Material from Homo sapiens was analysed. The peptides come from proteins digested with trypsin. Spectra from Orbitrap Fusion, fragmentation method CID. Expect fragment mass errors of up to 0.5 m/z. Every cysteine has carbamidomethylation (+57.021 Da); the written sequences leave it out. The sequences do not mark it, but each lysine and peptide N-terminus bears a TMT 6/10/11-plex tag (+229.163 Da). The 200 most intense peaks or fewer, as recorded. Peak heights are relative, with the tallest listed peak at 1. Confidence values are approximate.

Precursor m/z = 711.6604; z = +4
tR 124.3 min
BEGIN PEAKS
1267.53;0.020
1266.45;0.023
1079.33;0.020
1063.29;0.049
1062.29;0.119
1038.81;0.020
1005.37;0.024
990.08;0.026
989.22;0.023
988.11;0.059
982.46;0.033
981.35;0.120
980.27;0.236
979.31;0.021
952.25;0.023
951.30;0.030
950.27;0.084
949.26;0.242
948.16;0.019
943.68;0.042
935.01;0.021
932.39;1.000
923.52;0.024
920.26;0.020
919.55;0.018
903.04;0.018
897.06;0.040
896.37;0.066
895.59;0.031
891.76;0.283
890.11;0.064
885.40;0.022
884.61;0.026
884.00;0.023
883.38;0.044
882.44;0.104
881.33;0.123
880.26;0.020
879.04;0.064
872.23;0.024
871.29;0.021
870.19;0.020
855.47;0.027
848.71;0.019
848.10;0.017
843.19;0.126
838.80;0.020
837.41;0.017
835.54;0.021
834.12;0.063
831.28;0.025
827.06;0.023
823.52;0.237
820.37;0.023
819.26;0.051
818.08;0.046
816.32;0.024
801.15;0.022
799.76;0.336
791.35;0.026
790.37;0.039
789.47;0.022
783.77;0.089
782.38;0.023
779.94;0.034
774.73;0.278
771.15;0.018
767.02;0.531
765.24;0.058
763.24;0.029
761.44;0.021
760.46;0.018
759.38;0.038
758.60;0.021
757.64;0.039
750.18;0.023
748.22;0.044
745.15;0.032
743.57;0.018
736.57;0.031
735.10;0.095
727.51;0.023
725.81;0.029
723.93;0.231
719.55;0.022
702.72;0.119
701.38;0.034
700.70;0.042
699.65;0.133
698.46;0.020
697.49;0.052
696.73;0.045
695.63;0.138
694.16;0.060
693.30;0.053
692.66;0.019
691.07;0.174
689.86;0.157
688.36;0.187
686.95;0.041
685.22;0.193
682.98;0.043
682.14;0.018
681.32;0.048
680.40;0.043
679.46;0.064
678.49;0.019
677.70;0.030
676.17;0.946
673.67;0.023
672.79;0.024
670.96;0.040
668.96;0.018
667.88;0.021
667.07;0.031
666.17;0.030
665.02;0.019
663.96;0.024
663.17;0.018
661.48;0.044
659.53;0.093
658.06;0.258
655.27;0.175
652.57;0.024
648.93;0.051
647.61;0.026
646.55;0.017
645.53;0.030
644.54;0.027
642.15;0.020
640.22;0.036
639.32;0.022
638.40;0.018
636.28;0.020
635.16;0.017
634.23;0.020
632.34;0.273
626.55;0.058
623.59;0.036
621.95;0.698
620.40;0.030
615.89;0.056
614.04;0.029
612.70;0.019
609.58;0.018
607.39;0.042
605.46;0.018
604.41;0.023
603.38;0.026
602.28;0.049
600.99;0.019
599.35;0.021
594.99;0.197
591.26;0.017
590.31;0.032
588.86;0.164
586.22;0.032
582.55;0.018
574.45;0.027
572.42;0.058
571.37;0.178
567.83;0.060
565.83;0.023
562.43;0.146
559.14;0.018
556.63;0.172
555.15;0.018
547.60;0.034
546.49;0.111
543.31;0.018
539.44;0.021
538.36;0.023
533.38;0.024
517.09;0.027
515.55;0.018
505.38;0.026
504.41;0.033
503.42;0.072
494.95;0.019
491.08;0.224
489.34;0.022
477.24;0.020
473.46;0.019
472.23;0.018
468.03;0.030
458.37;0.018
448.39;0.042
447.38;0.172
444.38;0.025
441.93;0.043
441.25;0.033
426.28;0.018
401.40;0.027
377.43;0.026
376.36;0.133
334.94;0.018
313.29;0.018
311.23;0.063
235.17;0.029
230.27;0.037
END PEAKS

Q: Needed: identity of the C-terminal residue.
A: Residue: lysine (K).

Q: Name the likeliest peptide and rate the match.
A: TIYQVDLPHTAIQEASNKK, firm

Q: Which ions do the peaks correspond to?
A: y1 at 376.36; y8++ at 688.36; y9++ at 723.93; y10++ at 774.73; y11++ at 843.19; y11+++ at 562.43; y12++ at 891.76; y12+++ at 594.99; b2 at 444.38; b3 at 607.39; b10++ at 699.65; b11++ at 735.10; b18+++ at 823.52; b6-NH3 at 932.39; y1 M+1 at 377.43